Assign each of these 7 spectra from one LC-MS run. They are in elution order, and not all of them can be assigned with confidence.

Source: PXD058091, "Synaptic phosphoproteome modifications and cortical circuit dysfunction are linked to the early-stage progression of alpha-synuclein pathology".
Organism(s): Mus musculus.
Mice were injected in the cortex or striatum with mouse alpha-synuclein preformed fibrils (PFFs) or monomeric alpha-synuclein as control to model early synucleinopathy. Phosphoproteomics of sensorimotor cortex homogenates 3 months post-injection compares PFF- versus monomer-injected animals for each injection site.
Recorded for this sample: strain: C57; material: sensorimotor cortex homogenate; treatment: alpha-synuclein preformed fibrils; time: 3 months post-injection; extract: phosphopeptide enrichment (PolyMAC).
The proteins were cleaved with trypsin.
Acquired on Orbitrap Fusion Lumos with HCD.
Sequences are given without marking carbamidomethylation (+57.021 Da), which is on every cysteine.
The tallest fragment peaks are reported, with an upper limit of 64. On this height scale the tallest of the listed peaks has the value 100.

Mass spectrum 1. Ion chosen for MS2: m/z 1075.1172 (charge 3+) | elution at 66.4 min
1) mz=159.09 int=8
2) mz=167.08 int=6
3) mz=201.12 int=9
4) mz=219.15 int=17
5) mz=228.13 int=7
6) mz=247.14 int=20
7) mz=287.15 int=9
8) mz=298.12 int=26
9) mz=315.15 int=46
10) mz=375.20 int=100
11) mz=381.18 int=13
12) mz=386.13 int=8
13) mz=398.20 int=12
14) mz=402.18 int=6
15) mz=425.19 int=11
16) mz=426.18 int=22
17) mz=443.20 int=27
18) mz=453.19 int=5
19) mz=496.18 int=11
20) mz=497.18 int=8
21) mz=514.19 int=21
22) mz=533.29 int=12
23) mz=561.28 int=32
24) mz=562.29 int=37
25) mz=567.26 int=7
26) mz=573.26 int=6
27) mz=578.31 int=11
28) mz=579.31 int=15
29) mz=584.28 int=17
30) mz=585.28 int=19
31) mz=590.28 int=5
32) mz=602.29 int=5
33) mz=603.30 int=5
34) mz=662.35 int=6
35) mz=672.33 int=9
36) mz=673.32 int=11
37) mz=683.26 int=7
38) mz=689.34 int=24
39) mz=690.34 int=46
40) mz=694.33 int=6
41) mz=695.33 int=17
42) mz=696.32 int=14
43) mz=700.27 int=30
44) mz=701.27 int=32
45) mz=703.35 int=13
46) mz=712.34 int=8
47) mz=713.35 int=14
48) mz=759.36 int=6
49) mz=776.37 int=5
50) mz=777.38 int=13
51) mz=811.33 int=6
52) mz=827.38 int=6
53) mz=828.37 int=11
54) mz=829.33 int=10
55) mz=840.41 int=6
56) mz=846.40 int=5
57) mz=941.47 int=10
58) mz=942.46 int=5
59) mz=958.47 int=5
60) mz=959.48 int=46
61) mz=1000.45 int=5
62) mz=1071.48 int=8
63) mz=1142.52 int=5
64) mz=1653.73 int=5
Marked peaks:
703.35	y(6)
840.41	y(7)
1000.45	y(8)
1071.48	y(9)
1142.52	y(10)
827.38	y(15)^2+
159.09	immonium W
Proposed sequence: GYDSGPEGCPTIS[Phospho]PAPDADLAACHPASWSR selected as M+1
Estimated probability: 0.40
Alternative assignments: GYDS[Phospho]GPEGCPTISPAPDADLAACHPASWSR selected as M+1 (confidence 0.10); GY[Phospho]DSGPEGCPTISPAPDADLAACHPASWSR selected as M+1 (confidence 0.05)

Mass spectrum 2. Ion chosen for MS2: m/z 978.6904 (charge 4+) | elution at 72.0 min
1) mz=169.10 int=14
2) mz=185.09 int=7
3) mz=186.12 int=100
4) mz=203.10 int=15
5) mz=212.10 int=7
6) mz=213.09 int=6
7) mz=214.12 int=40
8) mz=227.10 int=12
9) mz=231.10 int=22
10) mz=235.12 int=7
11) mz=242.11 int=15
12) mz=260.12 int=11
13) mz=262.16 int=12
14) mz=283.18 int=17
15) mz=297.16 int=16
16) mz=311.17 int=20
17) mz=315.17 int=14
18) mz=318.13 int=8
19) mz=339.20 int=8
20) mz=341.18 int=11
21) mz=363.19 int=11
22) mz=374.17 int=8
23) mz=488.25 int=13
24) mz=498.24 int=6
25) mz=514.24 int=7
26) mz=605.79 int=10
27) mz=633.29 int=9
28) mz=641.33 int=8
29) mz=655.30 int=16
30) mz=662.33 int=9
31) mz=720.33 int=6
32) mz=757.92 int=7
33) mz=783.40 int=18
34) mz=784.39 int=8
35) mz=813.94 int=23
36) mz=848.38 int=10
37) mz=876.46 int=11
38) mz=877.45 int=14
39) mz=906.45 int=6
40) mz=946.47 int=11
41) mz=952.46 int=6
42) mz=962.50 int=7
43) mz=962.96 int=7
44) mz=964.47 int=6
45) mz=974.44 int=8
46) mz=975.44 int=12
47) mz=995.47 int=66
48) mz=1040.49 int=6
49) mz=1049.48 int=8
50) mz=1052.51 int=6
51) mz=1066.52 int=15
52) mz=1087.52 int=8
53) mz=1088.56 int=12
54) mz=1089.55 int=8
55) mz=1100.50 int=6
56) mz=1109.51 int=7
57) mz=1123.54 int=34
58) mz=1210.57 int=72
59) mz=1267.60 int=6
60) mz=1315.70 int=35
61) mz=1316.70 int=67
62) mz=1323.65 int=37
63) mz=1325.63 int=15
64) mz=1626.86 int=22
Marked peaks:
363.19	y(3)
655.30	y(5)
783.40	y(6)
995.47	y(8)
498.24	y(8)^2+
1066.52	y(9)
1123.54	y(10)
1210.57	y(11)
605.79	y(11)^2+
1323.65	y(12)
662.33	y(12)^2+
214.12	b(2)
315.17	b(3)
1049.48	y(9)-17
297.16	b(3)-18
186.12	a(2)
169.10	int(AP)
185.09	int(PD-28)
203.10	int(TE-28)
212.10	int(NP)
213.09	int(PD)
227.10	int(PE)
231.10	int(TE)
235.12	int(PH)
318.13	int(TES)
341.18	int(PDK)
374.17	int(PEF)
633.29	int(PDKYE)
720.33	int(PDKYES)
Proposed sequence: NVTESSSFSGGDNPHVLYS[Phospho]PEFRISGAPDKYESEK selected as M+1
Estimated probability: 0.30
Alternative assignments: NVTESSSFSGGDNPHVLY[Phospho]SPEFRISGAPDKYESEK selected as M+1 (confidence 0.20); NVTESS[Phospho]SFSGGDNPHVLYSPEFRISGAPDKYESEK selected as M+1 (confidence 0.10); NVTESSS[Phospho]FSGGDNPHVLYSPEFRISGAPDKYESEK selected as M+1 (confidence 0.10)

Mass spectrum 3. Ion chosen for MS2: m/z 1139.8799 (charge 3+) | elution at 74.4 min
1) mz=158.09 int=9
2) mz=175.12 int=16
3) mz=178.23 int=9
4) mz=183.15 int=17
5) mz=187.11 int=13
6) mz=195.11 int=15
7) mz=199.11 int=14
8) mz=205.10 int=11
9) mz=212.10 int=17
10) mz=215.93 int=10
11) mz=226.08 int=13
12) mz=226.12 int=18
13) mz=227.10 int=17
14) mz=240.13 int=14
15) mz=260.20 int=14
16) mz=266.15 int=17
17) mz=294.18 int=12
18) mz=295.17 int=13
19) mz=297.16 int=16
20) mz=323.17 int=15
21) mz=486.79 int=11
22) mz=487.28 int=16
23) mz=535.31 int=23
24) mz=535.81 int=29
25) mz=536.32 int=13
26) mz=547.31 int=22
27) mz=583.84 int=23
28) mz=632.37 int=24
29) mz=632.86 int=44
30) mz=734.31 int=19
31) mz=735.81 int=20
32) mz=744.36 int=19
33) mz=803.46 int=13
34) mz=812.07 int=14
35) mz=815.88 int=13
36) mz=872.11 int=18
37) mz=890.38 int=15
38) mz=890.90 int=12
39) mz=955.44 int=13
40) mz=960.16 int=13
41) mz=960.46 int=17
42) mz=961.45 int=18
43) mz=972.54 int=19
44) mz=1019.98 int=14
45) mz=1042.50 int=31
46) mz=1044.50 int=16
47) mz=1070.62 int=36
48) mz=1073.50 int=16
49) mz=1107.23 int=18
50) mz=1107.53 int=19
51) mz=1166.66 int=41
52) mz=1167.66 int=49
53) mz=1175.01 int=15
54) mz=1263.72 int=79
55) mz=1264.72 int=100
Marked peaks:
175.12	y(1)
547.31	y(5)
486.79	y(9)^2+
535.31	y(10)^2+
1166.66	y(11)
583.84	y(11)^2+
1263.72	y(12)
632.37	y(12)^2+
744.36	b(6)
158.09	y(1)-17
226.12	int(GPA)
297.16	int(PAQ)
323.17	int(QPP)
535.81	y(10)^2+ iso1
632.86	y(12)^2+ iso1
1167.66	y(11) iso1
1264.72	y(12) iso1
Proposed sequence: FPVREDLS[Phospho]DVTDEDTGPAQPPPPSKLPGAFR selected as M+2
Estimated probability: 0.45
Alternative assignments: FPVREDLSDVT[Phospho]DEDTGPAQPPPPSKLPGAFR selected as M+2 (confidence 0.10)

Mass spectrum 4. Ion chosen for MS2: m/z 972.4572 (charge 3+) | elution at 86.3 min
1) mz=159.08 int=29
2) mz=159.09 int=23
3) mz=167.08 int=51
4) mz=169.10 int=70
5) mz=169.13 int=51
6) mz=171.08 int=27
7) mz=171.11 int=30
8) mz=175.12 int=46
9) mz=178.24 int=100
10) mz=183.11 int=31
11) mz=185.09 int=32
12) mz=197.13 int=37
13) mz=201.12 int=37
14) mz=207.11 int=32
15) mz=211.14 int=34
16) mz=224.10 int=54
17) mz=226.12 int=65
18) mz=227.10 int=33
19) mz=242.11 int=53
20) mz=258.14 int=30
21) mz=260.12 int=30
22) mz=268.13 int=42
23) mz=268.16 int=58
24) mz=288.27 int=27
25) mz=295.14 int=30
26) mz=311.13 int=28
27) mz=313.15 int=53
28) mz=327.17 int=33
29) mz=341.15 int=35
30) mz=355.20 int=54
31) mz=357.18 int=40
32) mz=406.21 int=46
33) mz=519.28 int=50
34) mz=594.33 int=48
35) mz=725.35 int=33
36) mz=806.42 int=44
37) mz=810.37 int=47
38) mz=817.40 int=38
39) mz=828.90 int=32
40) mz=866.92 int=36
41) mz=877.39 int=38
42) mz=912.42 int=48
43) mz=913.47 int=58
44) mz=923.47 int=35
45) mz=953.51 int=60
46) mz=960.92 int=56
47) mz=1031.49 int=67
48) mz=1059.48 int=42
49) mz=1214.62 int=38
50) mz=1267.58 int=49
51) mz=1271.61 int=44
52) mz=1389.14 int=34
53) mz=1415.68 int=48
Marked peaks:
175.12	y(1)
406.21	y(4)
268.13	y(5)^2+
1415.68	y(14)
201.12	b(2)
258.14	b(3)
806.42	b(9)
817.40	y(16)-18^2+
183.11	b(2)-18
159.09	immonium W
Proposed sequence: LSGGISGHPHCCVHPWGPTGLATESGSR selected as M+1
Estimated probability: 0.70

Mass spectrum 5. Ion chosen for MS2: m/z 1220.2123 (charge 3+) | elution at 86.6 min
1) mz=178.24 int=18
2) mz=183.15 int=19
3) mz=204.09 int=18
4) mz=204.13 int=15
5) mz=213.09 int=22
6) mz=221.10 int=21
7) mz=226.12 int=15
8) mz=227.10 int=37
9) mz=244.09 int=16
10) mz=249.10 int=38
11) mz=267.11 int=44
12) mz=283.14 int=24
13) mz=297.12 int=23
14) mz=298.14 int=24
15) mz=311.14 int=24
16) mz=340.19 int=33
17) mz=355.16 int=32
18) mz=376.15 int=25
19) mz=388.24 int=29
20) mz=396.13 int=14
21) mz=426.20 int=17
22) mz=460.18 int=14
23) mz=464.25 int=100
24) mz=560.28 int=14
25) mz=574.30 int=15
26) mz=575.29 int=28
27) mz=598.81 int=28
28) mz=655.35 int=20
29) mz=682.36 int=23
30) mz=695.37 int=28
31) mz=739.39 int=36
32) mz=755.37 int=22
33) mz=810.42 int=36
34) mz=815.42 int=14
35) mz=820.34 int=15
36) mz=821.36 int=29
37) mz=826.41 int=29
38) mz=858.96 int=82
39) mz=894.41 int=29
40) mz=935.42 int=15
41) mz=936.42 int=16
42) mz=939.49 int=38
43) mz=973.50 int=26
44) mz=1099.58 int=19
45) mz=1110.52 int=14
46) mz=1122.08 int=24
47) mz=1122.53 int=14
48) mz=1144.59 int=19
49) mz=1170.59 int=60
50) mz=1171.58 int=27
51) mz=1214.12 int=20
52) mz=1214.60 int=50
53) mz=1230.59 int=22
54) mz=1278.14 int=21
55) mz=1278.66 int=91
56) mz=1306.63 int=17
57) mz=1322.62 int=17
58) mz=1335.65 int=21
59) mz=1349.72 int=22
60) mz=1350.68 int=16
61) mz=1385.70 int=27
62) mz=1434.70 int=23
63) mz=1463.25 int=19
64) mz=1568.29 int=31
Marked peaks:
204.13	y(2)
464.25	y(4)
755.37	y(6)
826.41	y(7)
939.49	y(8)
1278.66	y(11)
1349.72	y(12)
267.11	b(2)
820.34	b(14)^2+
575.29	y(5)-17
249.10	b(2)-18
396.13	b(3)-18
298.14	int(APE)
340.19	int(PEI)
376.15	int(PDY)
560.28	int(PDYIA)
Proposed sequence: EHM[Oxidation]MDGVTTRTFCGT[Phospho]PDYIAPEIIAYQPYGK selected as M+1
Estimated probability: 0.40
Alternative assignments: EHM[Oxidation]MDGVTTRTFCGTPDY[Phospho]IAPEIIAYQPYGK selected as M+1 (confidence 0.35); EHMM[Oxidation]DGVTTRTFCGT[Phospho]PDYIAPEIIAYQPYGK selected as M+1 (confidence 0.10)
From protein: Protein kinase C alpha type (Prkca, P20444); Protein positions: 487-517; Taxon: Mus musculus

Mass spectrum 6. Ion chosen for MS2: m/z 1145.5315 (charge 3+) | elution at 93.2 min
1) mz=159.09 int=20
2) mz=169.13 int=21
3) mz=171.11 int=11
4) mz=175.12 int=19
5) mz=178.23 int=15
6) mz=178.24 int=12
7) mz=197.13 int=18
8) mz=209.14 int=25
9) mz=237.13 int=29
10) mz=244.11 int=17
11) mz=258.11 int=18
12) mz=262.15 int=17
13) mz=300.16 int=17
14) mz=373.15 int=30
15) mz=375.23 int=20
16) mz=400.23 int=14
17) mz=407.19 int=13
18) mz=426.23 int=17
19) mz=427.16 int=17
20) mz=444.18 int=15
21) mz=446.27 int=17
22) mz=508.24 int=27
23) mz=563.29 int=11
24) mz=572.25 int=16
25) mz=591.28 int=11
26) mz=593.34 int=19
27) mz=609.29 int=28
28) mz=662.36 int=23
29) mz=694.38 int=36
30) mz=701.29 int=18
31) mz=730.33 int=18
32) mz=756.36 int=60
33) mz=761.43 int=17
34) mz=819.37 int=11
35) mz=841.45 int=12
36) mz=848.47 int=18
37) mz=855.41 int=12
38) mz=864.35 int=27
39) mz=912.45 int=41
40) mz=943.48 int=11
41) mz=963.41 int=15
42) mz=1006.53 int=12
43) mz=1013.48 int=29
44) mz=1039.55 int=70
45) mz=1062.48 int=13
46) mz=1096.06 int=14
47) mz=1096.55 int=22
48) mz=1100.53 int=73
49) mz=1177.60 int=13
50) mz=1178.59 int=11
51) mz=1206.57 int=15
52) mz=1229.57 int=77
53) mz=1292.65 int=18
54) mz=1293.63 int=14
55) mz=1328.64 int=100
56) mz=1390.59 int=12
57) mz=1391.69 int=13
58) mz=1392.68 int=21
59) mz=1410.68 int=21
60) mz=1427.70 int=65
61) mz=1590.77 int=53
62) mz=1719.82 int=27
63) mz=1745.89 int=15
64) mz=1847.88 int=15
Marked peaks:
175.12	y(1)
262.15	y(2)
375.23	y(3)
446.27	y(4)
593.34	y(5)
694.38	y(6)
841.45	y(7)
1039.55	y(9)
1206.57	y(10)
237.13	b(2)
563.29	b(6)
662.36	b(7)
761.43	b(8)
848.47	b(9)
1006.53	b(11)
1292.65	y(12)-98
730.33	y(13)-98^2+
1013.48	b(21)-18^2+
1062.48	b(22)-17^2+
209.14	a(2)
426.23	int(PASAV)
Proposed sequence: HVPASAVVSSAMNSAPVLGTS[Phospho]PSS[Phospho]PTFTFALSR selected as M+1
Estimated probability: 0.65
Alternative assignments: HVPASAVVSSAMNS[Phospho]APVLGTSPSS[Phospho]PTFTFALSR selected as M+1 (confidence 0.10); HVPASAVVSSAMNSAPVLGTS[Phospho]PS[Phospho]SPTFTFALSR selected as M+1 (confidence 0.10)
From protein: Rho GTPase-activating protein 23 (Arhgap23, Q69ZH9); Protein positions: 559-591; Taxon: Mus musculus

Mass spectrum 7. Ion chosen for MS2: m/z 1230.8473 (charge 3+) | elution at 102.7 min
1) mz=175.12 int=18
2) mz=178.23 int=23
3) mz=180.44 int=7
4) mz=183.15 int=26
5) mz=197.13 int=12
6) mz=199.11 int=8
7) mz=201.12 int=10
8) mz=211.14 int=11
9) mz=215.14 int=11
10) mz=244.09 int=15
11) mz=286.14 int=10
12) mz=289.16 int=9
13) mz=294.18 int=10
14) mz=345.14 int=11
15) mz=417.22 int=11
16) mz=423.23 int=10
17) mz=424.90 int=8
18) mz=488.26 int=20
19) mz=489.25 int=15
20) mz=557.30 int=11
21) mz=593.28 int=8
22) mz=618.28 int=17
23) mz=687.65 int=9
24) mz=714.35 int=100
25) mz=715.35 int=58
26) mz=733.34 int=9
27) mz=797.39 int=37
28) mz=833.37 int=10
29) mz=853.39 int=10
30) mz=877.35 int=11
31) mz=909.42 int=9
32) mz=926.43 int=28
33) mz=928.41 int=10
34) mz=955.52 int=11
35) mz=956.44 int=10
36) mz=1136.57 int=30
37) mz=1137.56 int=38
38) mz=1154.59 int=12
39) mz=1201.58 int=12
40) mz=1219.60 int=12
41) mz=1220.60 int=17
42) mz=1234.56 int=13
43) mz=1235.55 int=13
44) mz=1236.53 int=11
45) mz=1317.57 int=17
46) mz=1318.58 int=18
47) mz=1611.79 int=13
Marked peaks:
175.12	y(1)
289.16	y(2)
417.22	y(3)
488.26	y(4)
714.35	y(6)
1234.56	y(10)
215.14	b(2)
853.39	b(7)
797.39	y(7)-98
877.35	y(7)-18
926.43	y(8)-98
1136.57	y(10)-98
1317.57	y(11)-98
197.13	b(2)-18
183.15	int(PI-28)
211.14	int(PI)
244.09	int(QD)
286.14	int(LGD)
345.14	int(SQE)
1318.58	y(11)-98 iso1
Proposed sequence: LTYSQEMCDNIQDMLGDLFT[Phospho]PIET[Phospho]PEAQNR selected as M+1
Estimated probability: 0.90
From protein: Syntaxin-binding protein 5-like (Stxbp5l, Q5DQR4); Protein positions: 1050-1079; Taxon: Mus musculus